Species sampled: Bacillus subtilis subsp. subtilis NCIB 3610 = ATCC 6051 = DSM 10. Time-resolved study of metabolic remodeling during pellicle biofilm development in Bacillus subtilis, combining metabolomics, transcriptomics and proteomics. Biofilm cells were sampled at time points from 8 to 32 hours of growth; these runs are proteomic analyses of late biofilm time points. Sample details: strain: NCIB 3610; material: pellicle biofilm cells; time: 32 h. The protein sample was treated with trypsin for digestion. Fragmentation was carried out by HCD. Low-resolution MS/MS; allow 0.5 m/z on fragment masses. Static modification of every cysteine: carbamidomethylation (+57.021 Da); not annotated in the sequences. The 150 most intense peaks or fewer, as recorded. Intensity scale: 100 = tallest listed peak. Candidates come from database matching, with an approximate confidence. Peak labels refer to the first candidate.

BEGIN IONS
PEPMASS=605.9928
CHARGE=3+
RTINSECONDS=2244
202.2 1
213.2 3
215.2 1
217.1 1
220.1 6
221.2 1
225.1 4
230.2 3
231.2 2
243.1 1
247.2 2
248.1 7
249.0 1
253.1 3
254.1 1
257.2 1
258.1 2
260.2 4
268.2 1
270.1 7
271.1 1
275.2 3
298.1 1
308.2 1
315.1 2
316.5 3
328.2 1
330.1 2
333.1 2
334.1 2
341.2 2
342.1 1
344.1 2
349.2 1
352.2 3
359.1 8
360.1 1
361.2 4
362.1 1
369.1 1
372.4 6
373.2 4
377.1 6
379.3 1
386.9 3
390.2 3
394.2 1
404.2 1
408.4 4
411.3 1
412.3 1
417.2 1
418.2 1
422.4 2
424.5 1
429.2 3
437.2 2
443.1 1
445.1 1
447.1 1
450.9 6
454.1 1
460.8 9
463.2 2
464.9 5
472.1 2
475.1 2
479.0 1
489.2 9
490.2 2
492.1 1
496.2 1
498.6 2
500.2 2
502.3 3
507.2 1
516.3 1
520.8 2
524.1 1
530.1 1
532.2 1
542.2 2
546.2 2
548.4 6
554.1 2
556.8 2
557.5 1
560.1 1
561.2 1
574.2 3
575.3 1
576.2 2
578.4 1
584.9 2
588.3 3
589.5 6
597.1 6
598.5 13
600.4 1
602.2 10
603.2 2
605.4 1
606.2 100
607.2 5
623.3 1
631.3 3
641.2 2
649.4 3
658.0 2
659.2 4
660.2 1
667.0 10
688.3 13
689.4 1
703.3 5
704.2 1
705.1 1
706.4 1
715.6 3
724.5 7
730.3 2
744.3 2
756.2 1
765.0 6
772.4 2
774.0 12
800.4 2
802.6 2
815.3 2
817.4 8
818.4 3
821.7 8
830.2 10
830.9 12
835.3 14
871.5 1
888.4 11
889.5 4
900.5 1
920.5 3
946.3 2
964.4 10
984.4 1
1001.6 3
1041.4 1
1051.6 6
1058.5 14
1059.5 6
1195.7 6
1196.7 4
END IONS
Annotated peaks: y9+ at 1058.5 | y10++ at 598.5 | y13++ at 774.0 | y7+ at 888.4 | y4+ at 602.2 | y11++ at 667.0 | y14++ at 830.2 | y3+ at 489.2 | y6+ at 817.4 | b3+ at 270.1 | y12++ at 724.5 | y9+ M+1 at 1059.5 | y10+ at 1195.7 | y5+ at 703.3 | b9++ at 464.9 | y2+ at 361.2 | y7+ M+1 at 889.5 | y10+ M+1 at 1196.7 | b8++ at 408.4 | y6+ M+1 at 818.4 | y8+ at 1001.6 | y3+ M+1 at 490.2 | y6-NH3+ at 800.4 | y2-NH3+ at 344.1 | b8+ at 815.3 | b10++ at 500.2 | y3-NH3+ at 472.1 | y2+ M+1 at 362.1 | b4+ at 369.1 | y5+ M+1 at 704.2
Assignment: GVLVDHHGIANTLQWR 0.99
Theoretical neutral mass: 1814.9540 Da
Share of listed intensity explained: 29%
Bonds covered: 13 of 15
Source protein: Plipastatin synthase subunit B (ppsB, P39846)
Position in protein: 624-639
Organism: Bacillus subtilis